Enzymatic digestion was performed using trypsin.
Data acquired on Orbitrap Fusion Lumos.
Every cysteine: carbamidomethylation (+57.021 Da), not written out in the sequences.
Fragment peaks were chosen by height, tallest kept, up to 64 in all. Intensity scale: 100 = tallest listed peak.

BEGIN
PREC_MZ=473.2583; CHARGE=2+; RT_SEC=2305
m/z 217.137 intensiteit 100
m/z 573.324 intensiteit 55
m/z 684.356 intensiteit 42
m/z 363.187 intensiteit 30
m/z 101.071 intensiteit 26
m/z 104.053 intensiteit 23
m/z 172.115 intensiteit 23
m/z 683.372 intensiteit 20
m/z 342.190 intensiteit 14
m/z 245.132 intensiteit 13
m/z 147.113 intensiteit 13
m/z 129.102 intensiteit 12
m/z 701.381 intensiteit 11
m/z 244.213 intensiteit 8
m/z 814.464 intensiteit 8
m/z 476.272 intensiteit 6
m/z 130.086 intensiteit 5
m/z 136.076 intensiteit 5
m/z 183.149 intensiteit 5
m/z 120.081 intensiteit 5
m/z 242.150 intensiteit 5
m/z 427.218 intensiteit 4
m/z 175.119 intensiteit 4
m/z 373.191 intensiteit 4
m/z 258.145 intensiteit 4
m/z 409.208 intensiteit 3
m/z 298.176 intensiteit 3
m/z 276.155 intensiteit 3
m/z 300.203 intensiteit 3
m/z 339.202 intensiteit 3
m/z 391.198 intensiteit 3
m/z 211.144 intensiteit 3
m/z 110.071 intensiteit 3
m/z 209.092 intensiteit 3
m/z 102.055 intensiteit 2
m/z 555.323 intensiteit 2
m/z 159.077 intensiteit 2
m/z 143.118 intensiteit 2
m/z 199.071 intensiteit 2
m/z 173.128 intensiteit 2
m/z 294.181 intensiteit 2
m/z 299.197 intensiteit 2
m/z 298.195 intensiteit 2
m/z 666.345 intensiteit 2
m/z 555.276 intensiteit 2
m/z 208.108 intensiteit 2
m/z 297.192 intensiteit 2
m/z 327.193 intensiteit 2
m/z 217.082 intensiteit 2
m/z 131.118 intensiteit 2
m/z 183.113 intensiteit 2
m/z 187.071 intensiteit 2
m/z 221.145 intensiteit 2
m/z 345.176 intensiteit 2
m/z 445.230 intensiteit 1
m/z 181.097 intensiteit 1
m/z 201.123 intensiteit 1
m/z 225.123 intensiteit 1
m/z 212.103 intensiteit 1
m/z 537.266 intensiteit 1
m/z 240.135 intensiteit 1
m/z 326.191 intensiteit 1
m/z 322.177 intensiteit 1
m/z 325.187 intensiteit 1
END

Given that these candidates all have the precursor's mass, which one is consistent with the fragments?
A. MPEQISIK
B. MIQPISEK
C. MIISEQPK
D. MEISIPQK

B; MIQPISEK. Looking at matched b and y ions, we get 2 for A, 9 for B, 4 for C and 2 for D.

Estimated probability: 99%
Labelled peaks:
a2	217.137
y5	573.324
y6-NH3	684.356
y3	363.187
immonium Q	101.071
immonium M	104.053
y6-H2O	683.372
y6-H2O(2+)	342.190
b2	245.132
y1	147.113
y1-H2O	129.102
y6	701.381
y7	814.464
y4	476.272
y1-NH3	130.086
internal PI-CO	183.149
internal IQ	242.150
internal PISE	427.218
b3	373.191
y2-H2O	258.145
internal PIS	298.176
y2	276.155
internal IQP	339.202
internal PI	211.144
immonium E	102.055
internal SE-H2O	199.071
internal IS-CO	173.128
internal SE	217.082
internal IS-H2O	183.113
y3-H2O	345.176
internal IS	201.123